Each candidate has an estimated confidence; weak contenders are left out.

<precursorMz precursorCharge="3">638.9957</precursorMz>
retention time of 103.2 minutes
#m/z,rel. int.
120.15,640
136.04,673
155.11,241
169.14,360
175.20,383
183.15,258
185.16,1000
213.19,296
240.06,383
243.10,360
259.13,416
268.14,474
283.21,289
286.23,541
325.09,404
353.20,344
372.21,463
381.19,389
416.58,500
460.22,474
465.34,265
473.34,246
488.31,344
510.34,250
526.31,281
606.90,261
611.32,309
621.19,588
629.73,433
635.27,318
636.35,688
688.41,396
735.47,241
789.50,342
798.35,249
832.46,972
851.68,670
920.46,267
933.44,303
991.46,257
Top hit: [Gln->pyro-Glu]-QGVGYFYALTPVYLANR
Est. probability: 99%
Elemental formula: C92H131N21O24
Calculated monoisotopic mass: 1913.9676 Da
Matched intensity: 40%
Observed mass: 1913.965 Da
Peak assignments:
832.46 → y7
636.35 → y5
136.04 → immonium Y
120.15 → immonium F
268.14 → b3
325.09 → b4
175.20 → y1
240.06 → a3
169.14 → b2
488.31 → b5
635.27 → b6
933.44 → y8
798.35 → b7
473.34 → y4
735.47 → y6

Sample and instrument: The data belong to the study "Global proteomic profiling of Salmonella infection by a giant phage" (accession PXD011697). Conditions of this sample: organism: Salmonella enterica serovar Typhimurium; material: cells; medium: M9CA medium with glucose. Digestion protease: trypsin. The spectra were recorded on Orbitrap Fusion Lumos. Fragments were measured at unit resolution, so match them within 0.5 m/z.